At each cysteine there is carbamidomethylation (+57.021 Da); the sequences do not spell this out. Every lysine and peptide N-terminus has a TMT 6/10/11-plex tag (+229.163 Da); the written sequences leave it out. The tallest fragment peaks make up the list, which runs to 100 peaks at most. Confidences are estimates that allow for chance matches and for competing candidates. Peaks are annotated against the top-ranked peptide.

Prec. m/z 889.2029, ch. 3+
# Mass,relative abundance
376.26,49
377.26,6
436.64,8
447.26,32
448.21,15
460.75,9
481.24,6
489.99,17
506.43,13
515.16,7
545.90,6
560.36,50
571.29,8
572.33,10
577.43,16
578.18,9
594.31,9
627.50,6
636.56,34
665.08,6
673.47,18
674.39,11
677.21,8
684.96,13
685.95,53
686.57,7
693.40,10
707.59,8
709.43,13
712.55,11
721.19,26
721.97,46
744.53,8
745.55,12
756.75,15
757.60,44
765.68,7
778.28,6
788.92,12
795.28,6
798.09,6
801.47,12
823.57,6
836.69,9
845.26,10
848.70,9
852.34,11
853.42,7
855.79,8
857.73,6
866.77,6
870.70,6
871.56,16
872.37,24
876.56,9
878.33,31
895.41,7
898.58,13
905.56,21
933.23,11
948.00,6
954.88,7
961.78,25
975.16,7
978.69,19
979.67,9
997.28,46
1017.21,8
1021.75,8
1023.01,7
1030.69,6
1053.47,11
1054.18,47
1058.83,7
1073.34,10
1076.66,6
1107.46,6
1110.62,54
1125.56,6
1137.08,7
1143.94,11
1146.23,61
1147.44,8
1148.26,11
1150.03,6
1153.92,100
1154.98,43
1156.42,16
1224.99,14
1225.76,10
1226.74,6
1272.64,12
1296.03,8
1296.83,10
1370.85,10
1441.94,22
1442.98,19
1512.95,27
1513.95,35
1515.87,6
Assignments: 376.26 is y1, 447.26 is y2, 560.36 is y3, 673.47 is y4, 744.53 is y5, 857.73 is y6, 1153.92 is y9, 577.43 is y9++, 871.56 is b6, 636.56 is b10++, 1370.85 is b11, 685.95 is b11++, 1441.94 is b12, 1512.95 is b13, 961.78 is b17++, 997.28 is b18++, 1053.47 is b19++, 1110.62 is b20++, 1125.56 is b9-NH3, 712.55 is b12-H2O++, 377.26 is y1 M+1, 1154.98 is y9 M+1, 1442.98 is b12 M+1
Matches:
  DIVSQVSALEVAAPQALALLAK - secure, 99%
Modified residues: only the fixed ones
Elemental formula: C115[13C]8H211N27[15N]2O35
Error: +1.4 ppm
Explained intensity: 41%
Bonds covered: 11 of 21
Species: Paratrimastix pyriformis
Stretches of unproven order: D1-V6, S7-E10, P14-A16

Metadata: The analysed material came from Paratrimastix pyriformis. Sample conditions: material: cells; tmt channels: differential centrifugation subcellular fractions (LOPIT). For digestion, trypsin was used. Mass spectrometer: Orbitrap Fusion. Fragmentation method: CID. Low-resolution MS/MS; allow 0.5 m/z on fragment masses.